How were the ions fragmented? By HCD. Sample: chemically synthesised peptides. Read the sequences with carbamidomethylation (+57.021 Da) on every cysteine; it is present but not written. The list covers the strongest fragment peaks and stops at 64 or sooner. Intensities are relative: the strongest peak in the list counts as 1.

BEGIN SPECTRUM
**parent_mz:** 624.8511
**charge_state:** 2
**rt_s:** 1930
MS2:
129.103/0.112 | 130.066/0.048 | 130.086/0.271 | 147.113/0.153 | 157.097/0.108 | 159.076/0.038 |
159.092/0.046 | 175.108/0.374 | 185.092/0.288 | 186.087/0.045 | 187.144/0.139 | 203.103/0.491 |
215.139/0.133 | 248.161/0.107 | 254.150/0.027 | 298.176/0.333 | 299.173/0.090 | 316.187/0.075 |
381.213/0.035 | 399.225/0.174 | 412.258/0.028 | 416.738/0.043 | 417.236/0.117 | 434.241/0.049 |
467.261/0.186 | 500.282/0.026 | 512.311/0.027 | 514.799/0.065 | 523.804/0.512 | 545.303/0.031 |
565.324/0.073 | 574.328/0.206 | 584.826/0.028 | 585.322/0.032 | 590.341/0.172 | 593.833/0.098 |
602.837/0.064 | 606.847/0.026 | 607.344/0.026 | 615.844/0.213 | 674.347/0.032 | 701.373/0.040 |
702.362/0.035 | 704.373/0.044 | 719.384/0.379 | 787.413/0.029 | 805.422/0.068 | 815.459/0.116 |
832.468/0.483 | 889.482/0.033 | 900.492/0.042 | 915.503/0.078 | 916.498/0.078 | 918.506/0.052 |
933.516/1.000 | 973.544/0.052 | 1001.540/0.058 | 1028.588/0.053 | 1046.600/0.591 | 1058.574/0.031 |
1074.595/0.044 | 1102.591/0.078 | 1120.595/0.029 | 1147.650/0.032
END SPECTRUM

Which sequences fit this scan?
TTLTIERWTK [near certain]

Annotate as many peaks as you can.
129.103: y1-H2O | 130.086: y1-NH3 | 147.113: y1 | 159.092: immonium W | 175.108: a2 | 185.092: b2-H2O | 187.144: int. TL-CO | 203.103: b2 | 215.139: int. TL | 248.161: y2 | 298.176: b3-H2O | 316.187: b3 | 399.225: b4-H2O | 416.738: y6^2 | 417.236: b4 | 434.241: y3 | 467.261: y7^2 | 500.282: int. TIER | 512.311: b5-H2O | 514.799: y8-H2O^2 | 523.804: y8^2 | 565.324: y9-H2O^2 | 574.328: y9^2 | 590.341: y4 | 615.844: precursor-H2O^2 | 701.373: y5-H2O | 702.362: y5-NH3 | 719.384: y5 | 815.459: b7 | 832.468: y6 | 915.503: y7-H2O | 916.498: y7-NH3 | 933.516: y7 | 973.544: a8 | 1001.540: b8 | 1028.588: y8-H2O | 1046.600: y8 | 1074.595: a9 | 1102.591: b9 | 1147.650: y9

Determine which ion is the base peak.
The peak at m/z 933.516 comes from y7, that is, the last 7 residues (TIERWTK), charge 1+.

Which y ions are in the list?
y1, y2, y3, y4, y5, y6, y7, y8 and y9.

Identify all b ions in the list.
b2, b3, b4, b7, b8 and b9.